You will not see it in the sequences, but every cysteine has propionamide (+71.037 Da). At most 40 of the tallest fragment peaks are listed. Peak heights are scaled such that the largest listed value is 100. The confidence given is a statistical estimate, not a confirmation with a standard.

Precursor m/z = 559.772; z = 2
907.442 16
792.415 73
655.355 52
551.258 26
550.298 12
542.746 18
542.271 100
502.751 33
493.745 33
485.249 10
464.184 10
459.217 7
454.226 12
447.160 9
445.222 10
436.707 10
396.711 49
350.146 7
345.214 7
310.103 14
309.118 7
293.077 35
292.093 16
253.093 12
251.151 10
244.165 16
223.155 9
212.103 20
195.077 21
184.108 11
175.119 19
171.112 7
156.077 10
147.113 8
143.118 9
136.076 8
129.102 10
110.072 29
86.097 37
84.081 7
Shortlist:
* NPDHIGFYR: 99%
Mods: none | Formula: C51H71N15O14 | Explained intensity: 81% | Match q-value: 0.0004 | Protein: Glutamyl aminopeptidase (ENPEP, Q32LQ0) | Protein's organism: Bos taurus | Specificity: one end was not made by the enzyme | Residues whose order the peaks leave open: F7-Y8
Matched peaks:
175.119,y1
485.249,y3
542.271,y4
655.355,y5
792.415,y6
396.711,y6++
907.442,y7
454.226,y7++
502.751,y8++
212.103,b2
464.184,b4
445.222,y7-H2O++
493.745,y8-H2O++
195.077,b2-NH3
309.118,b3-H2O
310.103,b3-NH3
447.160,b4-NH3
184.108,a2
551.258,precursor-NH3++
143.118,internal-IG-CO
171.112,internal-IG
223.155,internal-HI-CO
251.151,internal-HI
253.093,internal-DH
350.146,internal-PDH
86.097,imm. L/I
110.072,imm. H
136.076,imm. Y

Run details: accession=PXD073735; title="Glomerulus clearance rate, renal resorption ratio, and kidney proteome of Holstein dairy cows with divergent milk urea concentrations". The sample was prepared from Bos taurus. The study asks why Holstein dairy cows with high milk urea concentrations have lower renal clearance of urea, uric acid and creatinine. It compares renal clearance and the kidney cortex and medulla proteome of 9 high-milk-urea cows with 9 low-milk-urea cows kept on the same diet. Sample details: strain: German Holstein; material: kidney cortex and medulla; medium: total mixed ration, 15% crude protein. The proteins were cleaved with trypsin. Mass spectrometer: Q Exactive HF.